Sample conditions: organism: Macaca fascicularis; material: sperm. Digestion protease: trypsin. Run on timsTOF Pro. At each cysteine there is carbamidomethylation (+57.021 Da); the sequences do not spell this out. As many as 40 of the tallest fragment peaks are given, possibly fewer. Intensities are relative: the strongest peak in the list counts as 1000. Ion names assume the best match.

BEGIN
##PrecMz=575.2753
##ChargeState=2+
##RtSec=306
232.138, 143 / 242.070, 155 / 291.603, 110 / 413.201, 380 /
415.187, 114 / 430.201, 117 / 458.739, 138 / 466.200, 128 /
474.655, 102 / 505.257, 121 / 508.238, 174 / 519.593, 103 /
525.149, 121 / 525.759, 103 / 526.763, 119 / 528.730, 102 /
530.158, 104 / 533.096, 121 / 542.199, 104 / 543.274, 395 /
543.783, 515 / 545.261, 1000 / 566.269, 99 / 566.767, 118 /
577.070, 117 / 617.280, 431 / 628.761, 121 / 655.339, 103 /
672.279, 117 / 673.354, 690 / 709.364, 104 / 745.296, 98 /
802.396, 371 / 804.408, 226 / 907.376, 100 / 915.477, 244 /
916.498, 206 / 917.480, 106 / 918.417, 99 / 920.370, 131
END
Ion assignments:
mz,ion
545.261,y5
673.354,y6
543.274,precursor-CH4SO 2+
413.201,b4-CH4SO
802.396,y7
915.477,y8
232.138,y2
566.767,precursor-NH3 2+
430.201,y4-H2O
655.339,y6-H2O
566.269,precursor-H2O 2+
918.417,b8
Best match: SM[+15.9949]LEKPTDGR
Estimated probability: 0.99
Modified residues: oxidation on M2
Molecular formula: C46H80N14O18S
Calculated mass: 1148.5496 Da
Precursor error: -11.8 ppm
Explained intensity: 47%
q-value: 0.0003
Observed mass: 1148.536 Da